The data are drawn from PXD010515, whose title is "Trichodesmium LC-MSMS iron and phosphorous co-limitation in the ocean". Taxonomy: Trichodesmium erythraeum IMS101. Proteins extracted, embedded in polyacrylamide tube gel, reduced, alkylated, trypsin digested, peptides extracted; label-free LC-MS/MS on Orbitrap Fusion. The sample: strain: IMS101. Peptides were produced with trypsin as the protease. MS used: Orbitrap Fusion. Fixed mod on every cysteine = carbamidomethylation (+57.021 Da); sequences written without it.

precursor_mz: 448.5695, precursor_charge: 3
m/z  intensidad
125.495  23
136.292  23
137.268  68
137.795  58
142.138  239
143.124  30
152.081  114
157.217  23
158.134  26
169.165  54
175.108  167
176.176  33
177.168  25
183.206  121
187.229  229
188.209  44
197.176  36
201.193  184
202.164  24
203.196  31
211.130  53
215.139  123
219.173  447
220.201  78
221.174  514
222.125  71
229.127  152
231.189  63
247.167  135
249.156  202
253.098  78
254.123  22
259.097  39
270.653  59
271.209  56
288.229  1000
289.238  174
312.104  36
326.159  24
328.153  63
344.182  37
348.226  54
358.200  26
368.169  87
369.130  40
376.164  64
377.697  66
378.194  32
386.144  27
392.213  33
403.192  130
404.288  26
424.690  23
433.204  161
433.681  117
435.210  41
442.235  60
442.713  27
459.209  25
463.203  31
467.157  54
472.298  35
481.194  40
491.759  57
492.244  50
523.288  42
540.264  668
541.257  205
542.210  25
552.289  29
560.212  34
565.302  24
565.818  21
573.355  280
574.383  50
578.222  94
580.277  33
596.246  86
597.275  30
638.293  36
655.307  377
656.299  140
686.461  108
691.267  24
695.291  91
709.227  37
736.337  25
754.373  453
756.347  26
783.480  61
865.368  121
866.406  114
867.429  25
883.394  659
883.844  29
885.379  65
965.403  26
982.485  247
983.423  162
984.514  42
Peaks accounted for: 270.653 y(4)++, 655.307 y(5), 328.153 y(5)++, 754.373 y(6), 377.697 y(6)++, 883.394 y(7), 982.485 y(8), 491.759 y(8)++, 565.302 y(9)++, 215.139 b(2), 638.293 y(5)-NH3, 866.406 y(7)-NH3, 433.204 y(7)-H2O++, 344.182 b(3)-H2O, 481.194 int. EVDH, 378.194 y(6)++ M+1, 656.299 y(5) M+1
Candidate: LTFVEVDHDLR
Probability: 0.99
Mods: none | Formula: C60H94N16O19 | Calculated monoisotopic mass: 1342.6881 Da | Precursor error: -1.1 ppm | Share of listed intensity explained: 25% | Backbone bonds with an ion: 6 of 10 | Protein: Mg-protoporphyrin IX chelatase (Tery_3622, Q10YI2) | Organism: Trichodesmium erythraeum